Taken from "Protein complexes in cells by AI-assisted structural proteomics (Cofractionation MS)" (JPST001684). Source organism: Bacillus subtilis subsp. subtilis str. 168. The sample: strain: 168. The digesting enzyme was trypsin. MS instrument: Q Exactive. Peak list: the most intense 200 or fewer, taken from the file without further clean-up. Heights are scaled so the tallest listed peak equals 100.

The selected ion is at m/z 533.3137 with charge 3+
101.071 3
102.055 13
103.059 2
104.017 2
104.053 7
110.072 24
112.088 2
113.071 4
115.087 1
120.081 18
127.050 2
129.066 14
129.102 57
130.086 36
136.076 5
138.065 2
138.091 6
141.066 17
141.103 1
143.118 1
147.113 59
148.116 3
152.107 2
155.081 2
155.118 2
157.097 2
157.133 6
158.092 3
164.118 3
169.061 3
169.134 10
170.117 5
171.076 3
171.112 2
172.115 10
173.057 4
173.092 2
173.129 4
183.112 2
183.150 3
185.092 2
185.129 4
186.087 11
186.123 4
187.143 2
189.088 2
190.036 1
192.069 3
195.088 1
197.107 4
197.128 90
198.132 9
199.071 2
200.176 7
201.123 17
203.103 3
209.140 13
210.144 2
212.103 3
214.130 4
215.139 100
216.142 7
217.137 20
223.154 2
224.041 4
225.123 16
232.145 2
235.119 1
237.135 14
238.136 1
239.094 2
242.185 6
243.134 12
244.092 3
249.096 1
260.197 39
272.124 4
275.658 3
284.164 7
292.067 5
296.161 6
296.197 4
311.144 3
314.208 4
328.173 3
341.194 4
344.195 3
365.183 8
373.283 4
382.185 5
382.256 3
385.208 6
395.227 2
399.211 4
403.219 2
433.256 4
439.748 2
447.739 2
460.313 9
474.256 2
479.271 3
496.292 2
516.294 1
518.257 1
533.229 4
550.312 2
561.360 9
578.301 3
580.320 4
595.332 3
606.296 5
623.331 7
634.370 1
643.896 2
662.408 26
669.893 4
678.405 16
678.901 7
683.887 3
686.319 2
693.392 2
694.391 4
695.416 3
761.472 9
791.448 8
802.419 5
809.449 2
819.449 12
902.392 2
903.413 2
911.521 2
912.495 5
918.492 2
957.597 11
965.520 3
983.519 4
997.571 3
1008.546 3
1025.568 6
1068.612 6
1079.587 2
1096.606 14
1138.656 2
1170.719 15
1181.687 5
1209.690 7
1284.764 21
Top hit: ELANGRPVVTTSLLK
Probability: 99%
Alternative assignments: nothing close
Molecular formula: C70H124N20O22
Calculated monoisotopic mass: 1596.9199 Da
Precursor error: -0.4 ppm
Share of listed intensity explained: 62%
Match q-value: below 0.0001
Protein match: tRNA modification GTPase MnmE (mnmE, P25811)
Protein positions: 350-364
Organism: Bacillus subtilis
Neutral mass: 1596.919 Da
Peak annotations: 215.139 is a2 | 197.128 is int PV | 147.113 is y1 | 129.102 is y1-H2O | 260.197 is y2 | 130.086 is y1-NH3 | 662.408 is y6 | 1284.764 is y12 | 201.123 is int VT | 225.123 is b2-H2O | 678.405 is y13²⁺ | 1170.719 is y11 | 102.055 is a1 | 243.134 is b2 | 819.449 is b8-H2O | 957.597 is y9 | 186.087 is int AN | 169.134 is int PV-CO | 761.472 is y7 | 460.313 is y4 | 561.360 is y5 | 198.132 is int PV 13C | 678.901 is y13²⁺ 13C | 216.142 is a2 13C | 623.331 is b6-H2O | 242.185 is y2-H2O | 157.133 is int LA-CO | 296.161 is b3-H2O | 314.208 is int SLL | 373.283 is y3 | 185.129 is int LA | 399.211 is int ANGR | 669.893 is y13-NH3²⁺ | 214.130 is int GR | 296.197 is int PVV | 173.129 is int VT-CO | 148.116 is y1 13C | 158.092 is int AN-CO | 171.076 is int TS-H2O | 328.173 is int NGR | 203.103 is int TT | 185.092 is int TT-H2O | 183.112 is int VT-H2O | 403.219 is int TTSL | 189.088 is int TS | 112.088 is imm R-NH3 | 187.143 is y3²⁺ | 103.059 is a1 13C | 634.370 is y12-NH3²⁺